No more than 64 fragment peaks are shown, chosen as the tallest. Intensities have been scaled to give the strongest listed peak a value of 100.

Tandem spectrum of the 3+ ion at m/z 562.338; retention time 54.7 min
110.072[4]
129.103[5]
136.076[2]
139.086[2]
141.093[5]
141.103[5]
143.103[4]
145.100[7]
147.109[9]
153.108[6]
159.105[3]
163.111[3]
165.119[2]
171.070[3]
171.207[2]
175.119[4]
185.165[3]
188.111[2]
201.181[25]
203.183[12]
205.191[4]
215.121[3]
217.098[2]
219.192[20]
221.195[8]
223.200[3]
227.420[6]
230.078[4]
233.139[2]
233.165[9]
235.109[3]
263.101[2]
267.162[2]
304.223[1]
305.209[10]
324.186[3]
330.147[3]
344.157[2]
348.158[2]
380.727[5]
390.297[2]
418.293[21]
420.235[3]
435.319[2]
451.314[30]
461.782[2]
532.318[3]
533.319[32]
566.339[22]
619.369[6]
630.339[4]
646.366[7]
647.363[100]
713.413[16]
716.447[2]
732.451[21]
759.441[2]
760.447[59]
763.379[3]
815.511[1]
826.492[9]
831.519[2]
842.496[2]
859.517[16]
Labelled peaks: int. DN at 230.078, int. FD at 263.101, whole tag at 305.209, a1 at 390.297, b1 at 418.293, y1 at 451.314, b2 at 533.319, y2 at 566.339, a3 at 619.369, b3-NH3 at 630.339, b3 at 647.363, y3 at 713.413, a4 at 732.451, b4 at 760.447, y4 at 826.492, a5 at 831.519, b5-NH3 at 842.496, b5 at 859.517
Proposed sequence: (itraq8)-LDNLVLFDK(itraq8)
Chance of being right: 0.99
Also possible: none
Molecular formula: C64[13C]14H129N17[15N]2O21 | Calculated mass: 1684.0021 Da | Intensity explained: 63% | Bond coverage: 8 of 8 | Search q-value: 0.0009 | From protein: 40S ribosomal protein S25 (A0A452DR84) | Position in protein: 43-51 | Species: Capra hircus

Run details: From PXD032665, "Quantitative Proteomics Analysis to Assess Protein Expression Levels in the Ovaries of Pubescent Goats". The sample under study is from Capra hircus. Sample details: strain: Anhui white goat; material: ovary; itraq mix: prepubertal and pubertal ovaries. Enzyme used for proteolysis: trypsin. The data come from Q Exactive HF.